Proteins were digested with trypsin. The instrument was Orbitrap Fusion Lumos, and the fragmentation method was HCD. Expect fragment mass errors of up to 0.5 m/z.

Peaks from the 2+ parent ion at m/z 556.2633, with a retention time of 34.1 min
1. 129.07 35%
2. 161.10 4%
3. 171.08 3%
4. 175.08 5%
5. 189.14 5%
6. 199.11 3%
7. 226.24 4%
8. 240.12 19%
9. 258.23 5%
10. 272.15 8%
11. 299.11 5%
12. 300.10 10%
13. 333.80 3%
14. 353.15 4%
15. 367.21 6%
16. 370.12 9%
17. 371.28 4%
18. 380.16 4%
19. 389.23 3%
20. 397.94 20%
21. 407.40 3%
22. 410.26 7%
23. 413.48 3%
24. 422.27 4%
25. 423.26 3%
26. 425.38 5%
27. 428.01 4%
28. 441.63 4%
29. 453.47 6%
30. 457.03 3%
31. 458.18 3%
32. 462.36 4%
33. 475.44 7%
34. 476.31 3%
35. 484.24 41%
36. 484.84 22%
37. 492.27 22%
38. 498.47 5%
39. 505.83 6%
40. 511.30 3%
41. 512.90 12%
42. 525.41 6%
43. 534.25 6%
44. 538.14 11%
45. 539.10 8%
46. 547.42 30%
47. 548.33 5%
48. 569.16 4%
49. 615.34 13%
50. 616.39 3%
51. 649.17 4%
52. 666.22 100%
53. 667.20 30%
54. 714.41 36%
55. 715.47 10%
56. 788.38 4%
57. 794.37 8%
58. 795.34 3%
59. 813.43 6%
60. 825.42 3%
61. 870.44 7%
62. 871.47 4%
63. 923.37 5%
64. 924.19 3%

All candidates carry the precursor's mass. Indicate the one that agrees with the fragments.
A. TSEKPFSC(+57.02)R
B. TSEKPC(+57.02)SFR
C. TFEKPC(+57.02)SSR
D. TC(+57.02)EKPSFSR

Candidate A: TSEKPFSC(+57.02)R.

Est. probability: 0.99
Peak annotations:
mz,ion
161.10,a2+
171.08,b2-H2O+
175.08,y1+
189.14,b2+
300.10,b3-H2O+
397.94,y6++
422.27,y3+
525.41,b5-H2O+
547.42,prec-H2O++
569.16,y4+
666.22,y5+
667.20,y5+ isotope
794.37,y6+
795.34,y6+ isotope
923.37,y7+
924.19,y7+ isotope